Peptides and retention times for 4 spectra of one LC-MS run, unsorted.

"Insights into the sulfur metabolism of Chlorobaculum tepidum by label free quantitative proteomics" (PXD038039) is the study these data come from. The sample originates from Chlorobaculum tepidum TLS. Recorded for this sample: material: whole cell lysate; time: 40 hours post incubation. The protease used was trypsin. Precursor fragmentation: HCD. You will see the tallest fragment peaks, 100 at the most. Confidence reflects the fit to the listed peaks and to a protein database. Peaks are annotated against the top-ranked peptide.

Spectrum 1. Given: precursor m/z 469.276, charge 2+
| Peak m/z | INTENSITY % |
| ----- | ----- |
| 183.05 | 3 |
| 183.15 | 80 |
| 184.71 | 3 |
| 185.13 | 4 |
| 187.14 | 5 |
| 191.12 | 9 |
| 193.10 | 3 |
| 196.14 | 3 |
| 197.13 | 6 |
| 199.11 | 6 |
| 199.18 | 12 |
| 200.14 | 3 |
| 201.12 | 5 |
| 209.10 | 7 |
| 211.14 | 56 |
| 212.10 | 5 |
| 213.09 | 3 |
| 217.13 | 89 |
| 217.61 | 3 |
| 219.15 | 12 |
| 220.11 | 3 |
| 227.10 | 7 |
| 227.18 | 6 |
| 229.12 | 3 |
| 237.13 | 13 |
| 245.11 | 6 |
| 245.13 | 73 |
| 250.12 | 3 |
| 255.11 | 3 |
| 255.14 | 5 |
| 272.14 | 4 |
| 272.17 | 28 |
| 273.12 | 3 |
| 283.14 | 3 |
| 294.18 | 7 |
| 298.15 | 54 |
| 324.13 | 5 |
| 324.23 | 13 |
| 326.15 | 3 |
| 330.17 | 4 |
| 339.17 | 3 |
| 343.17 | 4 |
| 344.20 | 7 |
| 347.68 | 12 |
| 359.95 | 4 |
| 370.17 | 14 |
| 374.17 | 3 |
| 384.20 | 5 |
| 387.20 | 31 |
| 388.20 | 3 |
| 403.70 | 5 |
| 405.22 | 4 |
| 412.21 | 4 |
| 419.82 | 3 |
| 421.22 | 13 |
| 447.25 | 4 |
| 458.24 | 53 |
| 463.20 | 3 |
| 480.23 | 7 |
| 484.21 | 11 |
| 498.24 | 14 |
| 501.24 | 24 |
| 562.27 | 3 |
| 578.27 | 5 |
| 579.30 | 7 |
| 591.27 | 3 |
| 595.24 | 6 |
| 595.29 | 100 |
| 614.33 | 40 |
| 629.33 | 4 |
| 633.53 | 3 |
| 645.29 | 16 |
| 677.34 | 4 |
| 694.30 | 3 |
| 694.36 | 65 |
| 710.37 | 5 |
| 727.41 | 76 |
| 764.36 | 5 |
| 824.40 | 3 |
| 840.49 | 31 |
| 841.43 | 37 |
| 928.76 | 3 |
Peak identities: 183.15 a2 | 211.14 b2 | 272.14 y2-H2O | 273.12 y2-NH3 | 324.23 b3 | 370.17 y3-NH3 | 387.20 y3 | 484.21 y4-NH3 | 501.24 y4 | 614.33 y5 | 727.41 y6 | 840.49 y7
Sequence: PLLLNPDR (0.99)
RT: 93.1 min

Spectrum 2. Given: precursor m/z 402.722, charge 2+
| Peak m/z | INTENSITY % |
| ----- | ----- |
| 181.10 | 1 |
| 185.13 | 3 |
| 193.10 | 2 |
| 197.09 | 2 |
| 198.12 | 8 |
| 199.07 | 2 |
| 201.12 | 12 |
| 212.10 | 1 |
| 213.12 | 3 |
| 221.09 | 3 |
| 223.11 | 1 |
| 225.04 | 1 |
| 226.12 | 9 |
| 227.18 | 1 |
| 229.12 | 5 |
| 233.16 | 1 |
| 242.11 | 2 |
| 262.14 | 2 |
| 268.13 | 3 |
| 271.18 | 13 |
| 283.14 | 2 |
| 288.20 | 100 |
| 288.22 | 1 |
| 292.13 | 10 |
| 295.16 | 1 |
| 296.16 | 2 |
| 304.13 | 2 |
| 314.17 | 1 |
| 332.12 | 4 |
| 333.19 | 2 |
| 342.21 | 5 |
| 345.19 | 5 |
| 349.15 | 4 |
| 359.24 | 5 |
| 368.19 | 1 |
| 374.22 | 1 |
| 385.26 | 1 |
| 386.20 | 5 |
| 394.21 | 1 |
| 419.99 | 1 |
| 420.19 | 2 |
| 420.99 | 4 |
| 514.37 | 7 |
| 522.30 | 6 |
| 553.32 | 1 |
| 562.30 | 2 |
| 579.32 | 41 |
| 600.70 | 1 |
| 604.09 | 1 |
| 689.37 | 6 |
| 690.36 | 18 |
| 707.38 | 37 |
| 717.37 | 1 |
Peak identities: 185.13 internal AI | 193.10 internal GY-CO | 198.12 a2 | 221.09 internal GY | 226.12 b2 | 271.18 y2-NH3 | 283.14 b3 | 288.20 y2 | 292.13 internal GYA | 342.21 y3-NH3 | 349.15 internal QGY | 359.24 y3 | 394.21 precursor-NH3²⁺ | 420.19 internal QGYA | 522.30 y4 | 562.30 y5-NH3 | 579.32 y5 | 690.36 y6-NH3 | 707.38 y6
Sequence: PQGYAIR (0.99)
RT: 124.1 min

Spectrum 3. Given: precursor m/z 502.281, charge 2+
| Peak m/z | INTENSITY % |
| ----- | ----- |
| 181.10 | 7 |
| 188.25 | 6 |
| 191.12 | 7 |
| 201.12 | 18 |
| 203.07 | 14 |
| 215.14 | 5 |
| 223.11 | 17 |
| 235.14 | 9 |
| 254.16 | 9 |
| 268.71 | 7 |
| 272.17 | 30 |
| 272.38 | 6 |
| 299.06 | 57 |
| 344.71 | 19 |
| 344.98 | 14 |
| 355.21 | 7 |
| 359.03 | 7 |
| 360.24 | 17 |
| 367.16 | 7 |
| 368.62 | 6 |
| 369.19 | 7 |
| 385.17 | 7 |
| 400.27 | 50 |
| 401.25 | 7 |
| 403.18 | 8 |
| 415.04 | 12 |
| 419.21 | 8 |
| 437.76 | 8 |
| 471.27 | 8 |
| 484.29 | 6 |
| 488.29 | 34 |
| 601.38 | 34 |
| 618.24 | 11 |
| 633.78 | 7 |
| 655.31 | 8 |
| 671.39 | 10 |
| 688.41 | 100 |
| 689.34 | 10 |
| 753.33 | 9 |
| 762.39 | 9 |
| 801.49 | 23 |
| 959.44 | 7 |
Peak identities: 201.12 internal IS | 203.07 b2 | 344.71 y6²⁺ | 360.24 y3 | 385.17 b4-H2O | 401.25 y7²⁺ | 403.18 b4 | 471.27 y4-NH3 | 488.29 y4 | 601.38 y5 | 671.39 y6-NH3 | 688.41 y6 | 801.49 y7
Sequence: SDISLQGKR (0.99)
RT: 70.5 min

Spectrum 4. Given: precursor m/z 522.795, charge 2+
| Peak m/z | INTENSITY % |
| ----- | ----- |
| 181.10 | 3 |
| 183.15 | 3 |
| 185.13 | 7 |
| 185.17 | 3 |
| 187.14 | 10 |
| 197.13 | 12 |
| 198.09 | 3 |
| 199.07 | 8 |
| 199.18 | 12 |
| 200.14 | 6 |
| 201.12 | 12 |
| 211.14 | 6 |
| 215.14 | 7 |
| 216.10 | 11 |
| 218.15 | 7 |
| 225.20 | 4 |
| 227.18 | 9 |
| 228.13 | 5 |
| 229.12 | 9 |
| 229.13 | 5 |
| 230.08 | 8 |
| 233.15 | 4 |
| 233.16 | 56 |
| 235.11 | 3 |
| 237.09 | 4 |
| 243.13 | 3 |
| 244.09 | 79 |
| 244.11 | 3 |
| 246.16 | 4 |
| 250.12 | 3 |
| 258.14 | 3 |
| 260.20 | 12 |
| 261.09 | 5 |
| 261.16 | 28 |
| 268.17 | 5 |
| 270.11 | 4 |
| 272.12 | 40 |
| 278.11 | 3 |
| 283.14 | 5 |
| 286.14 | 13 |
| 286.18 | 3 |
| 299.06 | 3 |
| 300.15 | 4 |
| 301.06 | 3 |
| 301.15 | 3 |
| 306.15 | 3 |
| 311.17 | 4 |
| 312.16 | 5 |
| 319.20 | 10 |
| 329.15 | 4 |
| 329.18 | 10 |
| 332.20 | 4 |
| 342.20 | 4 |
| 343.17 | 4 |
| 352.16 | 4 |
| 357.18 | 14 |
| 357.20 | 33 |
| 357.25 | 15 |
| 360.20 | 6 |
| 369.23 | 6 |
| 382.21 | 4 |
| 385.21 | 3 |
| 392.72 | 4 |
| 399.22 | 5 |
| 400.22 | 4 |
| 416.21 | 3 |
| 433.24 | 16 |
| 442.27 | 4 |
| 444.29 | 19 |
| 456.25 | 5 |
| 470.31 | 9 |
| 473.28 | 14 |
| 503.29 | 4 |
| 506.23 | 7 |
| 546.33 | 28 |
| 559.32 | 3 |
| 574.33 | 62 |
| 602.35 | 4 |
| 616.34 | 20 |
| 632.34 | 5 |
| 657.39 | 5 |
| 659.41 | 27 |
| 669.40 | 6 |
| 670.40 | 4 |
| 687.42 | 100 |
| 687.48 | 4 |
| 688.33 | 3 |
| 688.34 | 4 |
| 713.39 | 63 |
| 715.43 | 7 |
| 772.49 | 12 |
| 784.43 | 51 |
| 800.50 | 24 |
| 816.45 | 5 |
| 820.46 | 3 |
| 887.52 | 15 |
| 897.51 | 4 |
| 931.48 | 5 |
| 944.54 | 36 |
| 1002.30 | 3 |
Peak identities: 230.08 internal GDG | 233.16 a2 | 261.16 b2 | 270.11 internal PGD | 272.12 internal DGV | 329.15 internal GDGV | 332.20 b3 | 357.20 y7²⁺ | 385.21 internal DGVI | 392.72 y8²⁺ | 444.29 y4 | 559.32 y5 | 616.34 y6 | 713.39 y7 | 784.43 y8 | 897.51 y9
Sequence: FIAPGDGVIR (0.95)
Probable second peptide in the scan: DGAILTLNAR, 2+, precursor 522.30. Ions: 244.09 b3 | 246.16 y2 | 357.18 b4 | 360.20 y3 | 473.28 y4 | 574.33 y5 | 687.42 y6 | 800.50 y7
RT: 97.7 min